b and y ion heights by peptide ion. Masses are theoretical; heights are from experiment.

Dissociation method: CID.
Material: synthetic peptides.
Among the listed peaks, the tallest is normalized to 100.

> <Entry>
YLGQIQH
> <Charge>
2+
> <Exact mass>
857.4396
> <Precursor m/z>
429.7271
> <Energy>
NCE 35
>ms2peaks
m/z 156.077 intensiteit 2 y1;
m/z 277.155 intensiteit 37 b2;
m/z 284.135 intensiteit 2 y2;
m/z 334.176 intensiteit 2 b3;
m/z 348.195 intensiteit 2 y6++;
m/z 397.219 intensiteit 6 y3;
m/z 462.235 intensiteit 3 b4;
m/z 525.278 intensiteit 2 y4;
m/z 575.319 intensiteit 2 b5;
m/z 582.299 intensiteit 100 y5;
m/z 695.383 intensiteit 4 y6;
m/z 703.377 intensiteit 2 b6

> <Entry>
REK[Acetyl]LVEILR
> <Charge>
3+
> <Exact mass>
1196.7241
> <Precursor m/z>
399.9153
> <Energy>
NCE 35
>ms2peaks
m/z 175.119 intensiteit 15 y1;
m/z 201.147 intensiteit 3 y3++;
m/z 228.632 intensiteit 7 b3++;
m/z 265.668 intensiteit 8 y4++;
m/z 285.174 intensiteit 22 b4++;
m/z 286.151 intensiteit 6 b2;
m/z 288.203 intensiteit 12 y2;
m/z 315.203 intensiteit 32 y5++;
m/z 334.708 intensiteit 100 b5++;
m/z 371.745 intensiteit 7 y6++;
m/z 456.257 intensiteit 22 b3;
m/z 456.797 intensiteit 2 y7++;
m/z 512.313 intensiteit 10 b8++;
m/z 521.319 intensiteit 1 y8++;
m/z 530.330 intensiteit 96 y4;
m/z 569.341 intensiteit 52 b4;
m/z 629.398 intensiteit 13 y5;
m/z 668.409 intensiteit 15 b5;
m/z 797.452 intensiteit 4 b6

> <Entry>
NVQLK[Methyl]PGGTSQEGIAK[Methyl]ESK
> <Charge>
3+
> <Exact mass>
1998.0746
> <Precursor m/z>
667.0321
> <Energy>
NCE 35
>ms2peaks
m/z 214.119 intensiteit 5 b2;
m/z 234.145 intensiteit 10 y2;
m/z 342.177 intensiteit 13 b3;
m/z 345.213 intensiteit 3 y6++;
m/z 363.187 intensiteit 2 y3;
m/z 373.724 intensiteit 8 y7++;
m/z 438.245 intensiteit 3 y8++;
m/z 455.261 intensiteit 9 b4;
m/z 502.275 intensiteit 4 y9++;
m/z 505.298 intensiteit 5 y4;
m/z 545.791 intensiteit 7 y10++;
m/z 562.807 intensiteit 2 b11++;
m/z 576.335 intensiteit 16 y5;
m/z 596.314 intensiteit 21 y11++;
m/z 597.372 intensiteit 3 b5;
m/z 624.825 intensiteit 2 y12++;
m/z 627.328 intensiteit 5 b12++;
m/z 653.336 intensiteit 2 y13++;
m/z 655.839 intensiteit 10 b13++;
m/z 689.419 intensiteit 5 y6;
m/z 694.425 intensiteit 3 b6;
m/z 701.862 intensiteit 23 y14++;
m/z 712.381 intensiteit 2 b14++;
m/z 746.441 intensiteit 33 y7;
m/z 747.899 intensiteit 4 b15++;
m/z 772.918 intensiteit 22 y15++;
m/z 808.468 intensiteit 1 b8;
m/z 818.954 intensiteit 2 b16++;
m/z 829.460 intensiteit 36 y16++;
m/z 875.483 intensiteit 27 y8;
m/z 883.476 intensiteit 100 b17++;
m/z 893.489 intensiteit 77 y17++;
m/z 909.515 intensiteit 4 b9;
m/z 926.992 intensiteit 13 b18++;
m/z 943.023 intensiteit 2 y18++;
m/z 996.547 intensiteit 4 b10;
m/z 1003.542 intensiteit 3 y9;
m/z 1090.574 intensiteit 2 y10;
m/z 1124.606 intensiteit 2 b11;
m/z 1253.648 intensiteit 3 b12;
m/z 1310.670 intensiteit 1 b13;
m/z 1402.717 intensiteit 2 y14

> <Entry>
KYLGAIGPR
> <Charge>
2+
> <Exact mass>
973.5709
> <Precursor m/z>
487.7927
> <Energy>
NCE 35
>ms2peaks
m/z 175.119 intensiteit 2 y1;
m/z 272.172 intensiteit 2 y2;
m/z 292.166 intensiteit 11 b2;
m/z 329.193 intensiteit 15 y3;
m/z 405.250 intensiteit 10 b3;
m/z 423.745 intensiteit 2 y8++;
m/z 442.277 intensiteit 12 y4;
m/z 462.271 intensiteit 2 b4;
m/z 513.314 intensiteit 7 y5;
m/z 533.308 intensiteit 5 b5;
m/z 570.336 intensiteit 55 y6;
m/z 646.392 intensiteit 7 b6;
m/z 683.420 intensiteit 100 y7;
m/z 703.414 intensiteit 1 b7;
m/z 846.483 intensiteit 92 y8

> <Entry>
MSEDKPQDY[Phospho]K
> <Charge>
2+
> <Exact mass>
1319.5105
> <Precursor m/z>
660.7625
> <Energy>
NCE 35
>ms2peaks
m/z 219.080 intensiteit 4 b2;
m/z 348.122 intensiteit 5 b3;
m/z 390.142 intensiteit 94 y2;
m/z 408.681 intensiteit 1 b7++;
m/z 429.691 intensiteit 4 y6++;
m/z 463.149 intensiteit 38 b4;
m/z 487.205 intensiteit 9 y7++;
m/z 505.169 intensiteit 16 y3;
m/z 591.244 intensiteit 19 b5;
m/z 595.242 intensiteit 44 y9++;
m/z 633.228 intensiteit 3 y4;
m/z 730.281 intensiteit 100 y5;
m/z 816.356 intensiteit 8 b7;
m/z 858.376 intensiteit 32 y6;
m/z 931.383 intensiteit 47 b8;
m/z 973.403 intensiteit 21 y7;
m/z 1174.412 intensiteit 7 b9;
m/z 1189.477 intensiteit 6 y9

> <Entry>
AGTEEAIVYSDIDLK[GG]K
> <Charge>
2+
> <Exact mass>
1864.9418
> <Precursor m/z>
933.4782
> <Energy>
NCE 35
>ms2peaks
m/z 359.156 intensiteit 1 b4;
m/z 389.251 intensiteit 10 y2;
m/z 488.199 intensiteit 3 b5;
m/z 502.335 intensiteit 13 y3;
m/z 559.236 intensiteit 11 b6;
m/z 617.362 intensiteit 14 y4;
m/z 654.364 intensiteit 23 y10++;
m/z 672.320 intensiteit 18 b7;
m/z 730.446 intensiteit 21 y5;
m/z 754.404 intensiteit 13 y12++;
m/z 771.388 intensiteit 20 b8;
m/z 818.925 intensiteit 3 y13++;
m/z 845.473 intensiteit 20 y6;
m/z 860.425 intensiteit 1 b15++;
m/z 869.449 intensiteit 5 y14++;
m/z 897.960 intensiteit 3 y15++;
m/z 1021.484 intensiteit 4 b10;
m/z 1095.568 intensiteit 100 y8;
m/z 1136.511 intensiteit 5 b11;
m/z 1194.636 intensiteit 83 y9;
m/z 1249.595 intensiteit 4 b12;
m/z 1307.721 intensiteit 23 y10;
m/z 1364.622 intensiteit 4 b13;
m/z 1378.758 intensiteit 11 y11;
m/z 1477.706 intensiteit 2 b14;
m/z 1507.800 intensiteit 3 y12;
m/z 1719.844 intensiteit 5 b15

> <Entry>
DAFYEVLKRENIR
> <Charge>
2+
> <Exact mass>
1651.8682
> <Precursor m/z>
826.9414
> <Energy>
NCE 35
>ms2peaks
m/z 288.203 intensiteit 2 y2;
m/z 334.140 intensiteit 3 b3;
m/z 402.246 intensiteit 5 y3;
m/z 497.203 intensiteit 2 b4;
m/z 514.322 intensiteit 11 y8++;
m/z 531.289 intensiteit 10 y4;
m/z 578.844 intensiteit 2 y9++;
m/z 626.246 intensiteit 4 b5;
m/z 660.375 intensiteit 3 y10++;
m/z 687.390 intensiteit 2 y5;
m/z 725.314 intensiteit 6 b6;
m/z 733.909 intensiteit 4 y11++;
m/z 739.886 intensiteit 3 b12++;
m/z 769.428 intensiteit 100 y12++;
m/z 838.398 intensiteit 1 b7;
m/z 928.569 intensiteit 1 y7;
m/z 1122.594 intensiteit 6 b9;
m/z 1251.637 intensiteit 5 b10;
m/z 1365.680 intensiteit 3 b11;
m/z 1478.764 intensiteit 6 b12

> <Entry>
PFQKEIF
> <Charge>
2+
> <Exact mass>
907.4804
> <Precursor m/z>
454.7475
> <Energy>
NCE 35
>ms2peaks
m/z 166.086 intensiteit 41 y1;
m/z 245.128 intensiteit 49 b2;
m/z 251.145 intensiteit 4 b4++;
m/z 268.658 intensiteit 3 y4++;
m/z 279.170 intensiteit 17 y2;
m/z 315.666 intensiteit 12 b5++;
m/z 372.208 intensiteit 100 b6++;
m/z 373.187 intensiteit 28 b3;
m/z 406.221 intensiteit 4 y6++;
m/z 408.213 intensiteit 4 y3;
m/z 501.282 intensiteit 12 b4;
m/z 536.308 intensiteit 23 y4;
m/z 630.325 intensiteit 20 b5;
m/z 664.366 intensiteit 78 y5;
m/z 743.409 intensiteit 88 b6;
m/z 811.435 intensiteit 33 y6

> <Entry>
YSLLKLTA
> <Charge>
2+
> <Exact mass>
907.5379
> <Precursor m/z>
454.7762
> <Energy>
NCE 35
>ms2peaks
m/z 191.103 intensiteit 6 y2;
m/z 251.103 intensiteit 44 b2;
m/z 304.187 intensiteit 3 y3;
m/z 329.729 intensiteit 9 y6++;
m/z 364.187 intensiteit 9 b3;
m/z 410.252 intensiteit 16 b7++;
m/z 432.282 intensiteit 30 y4;
m/z 477.271 intensiteit 13 b4;
m/z 545.366 intensiteit 51 y5;
m/z 605.366 intensiteit 4 b5;
m/z 658.450 intensiteit 100 y6;
m/z 718.450 intensiteit 11 b6;
m/z 745.482 intensiteit 18 y7;
m/z 819.497 intensiteit 15 b7

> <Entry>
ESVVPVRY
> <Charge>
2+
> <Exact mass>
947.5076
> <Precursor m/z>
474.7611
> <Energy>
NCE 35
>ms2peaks
m/z 182.081 intensiteit 1 y1;
m/z 267.655 intensiteit 3 y4++;
m/z 316.150 intensiteit 3 b3;
m/z 317.190 intensiteit 1 y5++;
m/z 338.182 intensiteit 2 y2;
m/z 384.224 intensiteit 1 b7++;
m/z 415.219 intensiteit 8 b4;
m/z 534.303 intensiteit 100 y4;
m/z 633.372 intensiteit 7 y5;
m/z 732.440 intensiteit 2 y6